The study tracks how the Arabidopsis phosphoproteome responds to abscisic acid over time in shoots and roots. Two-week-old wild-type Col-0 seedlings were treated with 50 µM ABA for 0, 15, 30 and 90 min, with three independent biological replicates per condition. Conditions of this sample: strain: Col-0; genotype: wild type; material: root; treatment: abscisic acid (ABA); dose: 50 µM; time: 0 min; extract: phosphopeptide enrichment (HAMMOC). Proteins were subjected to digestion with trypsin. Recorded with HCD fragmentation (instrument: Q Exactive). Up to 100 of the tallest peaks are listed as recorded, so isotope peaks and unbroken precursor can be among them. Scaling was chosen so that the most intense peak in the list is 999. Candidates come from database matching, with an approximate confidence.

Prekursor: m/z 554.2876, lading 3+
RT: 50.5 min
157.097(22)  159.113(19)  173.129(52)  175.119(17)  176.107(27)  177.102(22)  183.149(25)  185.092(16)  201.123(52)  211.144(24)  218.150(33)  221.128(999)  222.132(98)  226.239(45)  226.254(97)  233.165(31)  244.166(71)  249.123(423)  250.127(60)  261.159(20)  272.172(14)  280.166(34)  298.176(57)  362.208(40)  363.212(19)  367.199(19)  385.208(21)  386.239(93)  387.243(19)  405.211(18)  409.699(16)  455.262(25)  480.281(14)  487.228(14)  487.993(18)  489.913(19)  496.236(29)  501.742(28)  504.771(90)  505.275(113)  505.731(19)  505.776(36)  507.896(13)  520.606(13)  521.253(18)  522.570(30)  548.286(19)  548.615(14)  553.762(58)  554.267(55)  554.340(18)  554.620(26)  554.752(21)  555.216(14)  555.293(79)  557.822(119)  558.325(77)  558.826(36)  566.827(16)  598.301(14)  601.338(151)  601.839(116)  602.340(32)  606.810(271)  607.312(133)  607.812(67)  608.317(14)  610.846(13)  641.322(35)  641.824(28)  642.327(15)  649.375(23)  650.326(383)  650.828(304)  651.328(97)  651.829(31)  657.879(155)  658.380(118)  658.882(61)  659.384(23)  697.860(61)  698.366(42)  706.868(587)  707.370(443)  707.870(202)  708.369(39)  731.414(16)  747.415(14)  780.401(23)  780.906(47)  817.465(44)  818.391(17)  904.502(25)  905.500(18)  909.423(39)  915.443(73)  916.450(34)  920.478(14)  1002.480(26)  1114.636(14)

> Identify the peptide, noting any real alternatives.
TFISPLSPHKS[Phospho]PAAK (prob. 0.99)

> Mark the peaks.
int SP-28: 157.10
int PL-28: 183.15
int SP: 185.09
y2-17: 201.12
int PL: 211.14
y2: 218.15
a2: 221.13
a2 13C: 222.13
int FI-28: 233.17
b2: 249.12
b2 13C: 250.13
int FI: 261.16
int ISP-18: 280.17
int ISP: 298.18
b3: 362.21
int PHK: 363.21
int SPLS: 385.21
y4: 386.24
y4 13C: 387.24
y7^2: 409.70
y5-98: 455.26
y9^2: 501.74
y14^3: 520.61
prec-18^3: 548.29
y11-98^2: 557.82
y11-98^2 13C: 558.33
y11-98^2 13C2: 558.83
y11-17^2: 598.30
y12-98^2: 601.34
y12-98^2 13C: 601.84
y12-98^2 13C2: 602.34
y11^2: 606.81
y11^2 13C: 607.31
y11^2 13C2: 607.81
y11^2 13C3: 608.32
y12-18^2: 641.32
y12-18^2 13C: 641.82
y12-18^2 13C2: 642.33
y12^2: 650.33
y12^2 13C: 650.83
y12^2 13C2: 651.33
y12^2 13C3: 651.83
y13-98^2: 657.88
y13-98^2 13C: 658.38
y13-98^2 13C2: 658.88
y13-98^2 13C3: 659.38
y13-18^2: 697.86
y13-18^2 13C: 698.37
y13^2: 706.87
y13^2 13C: 707.37
y13^2 13C2: 707.87
y13^2 13C3: 708.37
y14-98^2: 731.41
y14^2: 780.40
y8-98: 817.47
y7: 818.39
y9-98: 904.50
y9-98 13C: 905.50
y8: 915.44
y8 13C: 916.45
y9: 1002.48
y11-98: 1114.64